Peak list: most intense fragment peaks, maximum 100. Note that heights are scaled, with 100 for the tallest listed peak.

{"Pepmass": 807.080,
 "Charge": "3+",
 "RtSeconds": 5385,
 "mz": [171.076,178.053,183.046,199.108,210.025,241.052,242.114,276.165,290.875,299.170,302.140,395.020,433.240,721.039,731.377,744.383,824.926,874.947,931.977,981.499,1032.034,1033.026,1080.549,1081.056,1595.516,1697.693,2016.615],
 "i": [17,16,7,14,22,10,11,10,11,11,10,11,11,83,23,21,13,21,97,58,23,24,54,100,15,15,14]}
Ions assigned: 171.076 -> b2-H2O+, 199.108 -> PT internal, 242.114 -> b3-H2O+, 276.165 -> y2+, 731.377 -> y13++, 744.383 -> y21+++, 874.947 -> y16++, 931.977 -> y17++, 981.499 -> y18++, 1032.034 -> y19++, 1080.549 -> y20++, 1081.056 -> y20++ 13C
ID: STAPTVNTSVGNESGRLPFVETR
Reliability: probable
Chemical formula: C102H167N31O37; Theoretical neutral mass: 2418.2139 Da; Protein's organism: Caenorhabditis elegans; Observed mass: 2418.218 Da; Order taken from the database: S1-T2, T8-V10, G11-E21, T22-R23

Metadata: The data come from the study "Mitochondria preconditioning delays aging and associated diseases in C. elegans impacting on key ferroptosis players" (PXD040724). Species: Caenorhabditis elegans. Conditions of this sample: material: whole worms; extract: tryptic digest of worm lysate. The protease used was trypsin. Measured on Q Exactive.